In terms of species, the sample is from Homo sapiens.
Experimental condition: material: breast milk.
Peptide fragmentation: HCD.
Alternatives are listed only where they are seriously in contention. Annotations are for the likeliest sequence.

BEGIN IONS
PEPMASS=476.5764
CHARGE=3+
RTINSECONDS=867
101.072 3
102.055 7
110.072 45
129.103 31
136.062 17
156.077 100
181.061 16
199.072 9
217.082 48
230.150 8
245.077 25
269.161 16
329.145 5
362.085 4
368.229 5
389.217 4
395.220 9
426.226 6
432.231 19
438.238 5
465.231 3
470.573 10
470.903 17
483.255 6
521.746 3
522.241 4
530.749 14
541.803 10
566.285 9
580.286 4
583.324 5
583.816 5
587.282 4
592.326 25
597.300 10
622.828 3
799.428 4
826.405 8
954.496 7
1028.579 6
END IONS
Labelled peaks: 156.077 = y1, 217.082 = a2, 110.072 = imm. H, 245.077 = b2, 592.326 = y10²⁺, 470.903 = p-NH3³⁺, 269.161 = y2, 530.749 = b9²⁺, 541.803 = y9²⁺, 597.300 = y5, 470.573 = p-H2O³⁺, 395.220 = y10³⁺, 826.405 = y7, 230.150 = int. TK, 102.055 = imm. E, 954.496 = y8, 483.255 = y4, 583.816 = y10-NH3²⁺, 583.324 = y10-H2O²⁺, 368.229 = y3, 329.145 = int. NDV, 522.241 = b9-NH3²⁺, 580.286 = b10²⁺, 521.746 = b9-H2O²⁺, 101.072 = imm. Q
Rank 1: DETKKTQNDVLH (confidence 0.99)
Mods: none; Precursor mass error: +1.5 ppm; Cleavages seen: 9 of 11; Taxon: Homo sapiens; Measured neutral mass: 1426.707 Da; Stretches of unproven order: D1-E2, T6-Q7